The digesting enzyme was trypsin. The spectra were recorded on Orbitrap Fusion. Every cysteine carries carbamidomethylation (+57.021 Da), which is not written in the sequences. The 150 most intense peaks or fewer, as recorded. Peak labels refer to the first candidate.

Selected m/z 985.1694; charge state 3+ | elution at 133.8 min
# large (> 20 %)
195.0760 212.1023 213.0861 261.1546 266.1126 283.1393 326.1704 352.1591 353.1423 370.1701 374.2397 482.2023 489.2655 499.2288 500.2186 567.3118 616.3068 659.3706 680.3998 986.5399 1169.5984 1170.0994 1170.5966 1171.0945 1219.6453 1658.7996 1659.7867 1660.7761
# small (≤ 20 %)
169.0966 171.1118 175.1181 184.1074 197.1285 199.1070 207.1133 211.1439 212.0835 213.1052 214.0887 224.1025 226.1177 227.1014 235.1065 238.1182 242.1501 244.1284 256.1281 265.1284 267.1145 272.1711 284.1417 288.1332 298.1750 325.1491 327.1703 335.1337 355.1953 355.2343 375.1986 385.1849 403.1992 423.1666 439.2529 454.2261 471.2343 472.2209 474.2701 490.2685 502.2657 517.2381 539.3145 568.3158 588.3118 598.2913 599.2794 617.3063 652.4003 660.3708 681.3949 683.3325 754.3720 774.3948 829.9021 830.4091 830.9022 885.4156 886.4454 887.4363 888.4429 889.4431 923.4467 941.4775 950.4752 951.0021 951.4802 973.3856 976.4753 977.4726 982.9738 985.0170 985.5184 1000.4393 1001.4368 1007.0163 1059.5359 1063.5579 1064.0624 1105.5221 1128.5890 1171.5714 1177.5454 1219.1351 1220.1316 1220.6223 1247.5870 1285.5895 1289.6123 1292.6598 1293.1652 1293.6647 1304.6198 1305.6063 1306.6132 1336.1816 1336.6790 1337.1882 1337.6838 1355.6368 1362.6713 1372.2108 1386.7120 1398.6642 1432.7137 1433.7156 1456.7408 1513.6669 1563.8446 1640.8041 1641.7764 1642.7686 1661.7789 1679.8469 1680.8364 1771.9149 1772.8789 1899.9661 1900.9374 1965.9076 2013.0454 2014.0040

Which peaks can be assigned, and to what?
261.1546 -> y2 +NK, 374.2397 -> y3 +L, 489.2655 -> y4 +D, 659.3706 -> y6 +GI, 774.3948 -> y7 +D, 976.4753 -> y9 +AM, 1105.5221 -> y10 +E, 1247.5870 -> y12 +AA, 1304.6198 -> y13 +G, 1432.7137 -> y14 +K, 1658.7996 -> y16 +PE, 829.9021 -> y16²⁺, 886.4454 -> y17²⁺ +L, 950.4752 -> y19²⁺ +GA, 1007.0163 -> y20²⁺ +L, 1063.5579 -> y21²⁺ +I, 1169.5984 -> y23²⁺ +PD, 1219.1351 -> y24²⁺ +V, 1292.6598 -> y25²⁺ +F, 1336.1816 -> y26²⁺ +S, 212.1023 -> b2 +NP, 283.1393 -> b3 +A, 370.1701 -> b4 +S, 517.2381 -> b5 +F, 616.3068 -> b6 +V, 941.4775 -> b9 +PDI, 244.1284 -> y2-NH3, 1640.8041 -> y16-H2O, 1641.7764 -> y16-NH3, 195.0760 -> b2-NH3, 265.1284 -> b3-H2O, 266.1126 -> b3-NH3, 352.1591 -> b4-H2O, 353.1423 -> b4-NH3, 499.2288 -> b5-H2O, 598.2913 -> b6-H2O, 599.2794 -> b6-NH3, 184.1074 -> a2, 588.3118 -> a6, 169.0966 -> int. PA, 171.1118 -> int. LG, 197.1285 -> int. VP, 199.1070 -> int. PE-CO, 207.1133 -> int. SF-CO, 211.1439 -> int. LP, 213.0861 -> int. PD, 227.1014 -> int. PE, 235.1065 -> int. SF, 238.1182 -> int. PAS-H2O, 242.1501 -> int. LGA, 256.1281 -> int. PAS, 326.1704 -> int. PDI, 355.1953 -> int. PEK, 355.2343 -> int. ILGA, 403.1992 -> int. PASF, 439.2529 -> int. PDIL, 502.2657 -> int. PASFV, 567.3118 -> int. PDILGA, 213.1052 -> b2 isotope, 214.0887 -> int. PD isotope, 267.1145 -> b3-NH3 isotope, 284.1417 -> b3 isotope, 327.1703 -> int. PDI isotope, 490.2685 -> y4 isotope, 568.3158 -> int. PDILGA isotope, 617.3063 -> b6 isotope, 660.3708 -> y6 isotope, 830.4091 -> y16²⁺ isotope, 977.4726 -> y9 isotope, 1064.0624 -> y21²⁺ isotope, 1170.0994 -> y23²⁺ isotope, 1170.5966 -> y23²⁺ 2nd isotope, 1171.0945 -> y23²⁺ 3rd isotope, 1219.6453 -> y24²⁺ isotope, 1336.6790 -> y26²⁺ isotope, 1337.1882 -> y26²⁺ 2nd isotope, 1337.6838 -> y26²⁺ 3rd isotope, 1433.7156 -> y14 isotope, 1642.7686 -> y16-NH3 isotope

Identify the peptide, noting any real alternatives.
  NPASFVPDILGALPEKGAAEAMDGIDLNK	very strong, 99%